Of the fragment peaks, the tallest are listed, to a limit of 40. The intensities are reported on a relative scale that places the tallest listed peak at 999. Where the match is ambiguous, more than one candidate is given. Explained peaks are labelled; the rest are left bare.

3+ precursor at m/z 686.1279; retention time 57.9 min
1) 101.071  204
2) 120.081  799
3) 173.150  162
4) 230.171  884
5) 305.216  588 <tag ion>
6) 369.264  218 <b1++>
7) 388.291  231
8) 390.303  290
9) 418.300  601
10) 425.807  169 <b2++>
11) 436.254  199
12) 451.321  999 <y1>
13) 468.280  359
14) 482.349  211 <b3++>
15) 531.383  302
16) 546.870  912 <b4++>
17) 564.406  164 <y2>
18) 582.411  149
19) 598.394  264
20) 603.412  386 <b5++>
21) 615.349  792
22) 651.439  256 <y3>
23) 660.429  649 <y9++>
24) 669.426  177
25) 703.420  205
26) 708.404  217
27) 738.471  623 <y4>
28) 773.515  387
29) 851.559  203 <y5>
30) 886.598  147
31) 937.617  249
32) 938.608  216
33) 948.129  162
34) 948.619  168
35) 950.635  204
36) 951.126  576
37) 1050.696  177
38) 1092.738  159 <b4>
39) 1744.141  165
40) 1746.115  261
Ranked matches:
1) [+304.2071]-K[+304.2071]ILEIISSLK[+304.2071]	99%
Mods: a TMTpro tag on the N-terminus, a TMTpro tag on K1 and a TMTpro tag on K10
Formula: C77[13C]21H173N15[15N]6O24
Intensity explained: 39%
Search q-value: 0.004
Source protein: Beta-hexosaminidase subunit beta (Hexb, P20060)
Residues: 369-378
Observed mass: 2055.362 Da
Stretches of unproven order: none

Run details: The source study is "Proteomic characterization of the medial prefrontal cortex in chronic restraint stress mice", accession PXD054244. The sample was obtained from Mus musculus. Sample details: material: medial prefrontal cortex. Proteins were digested with trypsin. The data come from Orbitrap Fusion Lumos.